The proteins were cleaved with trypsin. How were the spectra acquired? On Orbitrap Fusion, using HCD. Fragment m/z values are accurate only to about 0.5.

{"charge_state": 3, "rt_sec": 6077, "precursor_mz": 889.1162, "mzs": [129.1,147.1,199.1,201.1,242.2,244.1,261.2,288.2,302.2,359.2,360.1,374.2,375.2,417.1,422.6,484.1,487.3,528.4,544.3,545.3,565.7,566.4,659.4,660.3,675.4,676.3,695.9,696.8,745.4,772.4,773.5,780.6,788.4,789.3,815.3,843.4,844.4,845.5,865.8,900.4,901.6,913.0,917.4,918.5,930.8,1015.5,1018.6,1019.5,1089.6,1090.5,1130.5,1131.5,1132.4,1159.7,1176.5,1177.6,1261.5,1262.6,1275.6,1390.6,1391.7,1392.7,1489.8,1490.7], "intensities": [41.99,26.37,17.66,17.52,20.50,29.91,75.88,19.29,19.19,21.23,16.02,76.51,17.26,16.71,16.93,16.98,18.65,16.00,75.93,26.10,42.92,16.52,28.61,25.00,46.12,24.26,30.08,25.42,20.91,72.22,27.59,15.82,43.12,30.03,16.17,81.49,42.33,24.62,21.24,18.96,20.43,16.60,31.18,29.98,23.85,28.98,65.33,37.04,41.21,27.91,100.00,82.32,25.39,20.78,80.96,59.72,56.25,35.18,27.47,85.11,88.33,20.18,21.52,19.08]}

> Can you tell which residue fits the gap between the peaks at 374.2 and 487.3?
Spacing 113.1 -> leucine or isoleucine (L/I), residue mass 113.1.

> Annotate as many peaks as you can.
147.1 [y1], 261.2 [y2], 374.2 [y3], 487.3 [y4], 544.3 [y5], 675.4 [y6], 788.4 [y7], 917.4 [y8], 1018.6 [y9], 1089.6 [y10], 1176.5 [y11], 1275.6 [y12], 417.1 [b3], 659.4 [b5], 772.4 [b6], 843.4 [b7], 422.6 [b7 2+], 900.4 [b8], 1015.5 [b9], 1130.5 [b10], 565.7 [b10 2+], 1261.5 [b11], 1390.6 [b12], 695.9 [b12 2+], 745.4 [b13 2+], 865.8 [b16-H2O 2+], 129.1 [a1], 242.2 [a2], 244.1 [y2-NH3 or y4 2+], 375.2 [y3 isotope], 545.3 [y5 isotope], 676.3 [y6 isotope], 773.5 [b6 isotope], 844.4 [b7 isotope], 1019.5 [y9 isotope], 1090.5 [y10 isotope], 1131.5 [b10 isotope], 1177.6 [y11 isotope], 1262.6 [b11 isotope], 1391.7 [b12 isotope]

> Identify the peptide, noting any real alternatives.
RLFNQLAGDDMEVSATELMGILNK
Confidence: firm, 99%

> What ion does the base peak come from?
What appears at m/z 1130.5 is b10, namely the first 10 residues (RLFNQLAGDD), charge 1+.

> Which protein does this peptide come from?
Calpain small subunit 1 (capns2.L, A0A1L8F971), residues 63 to 86.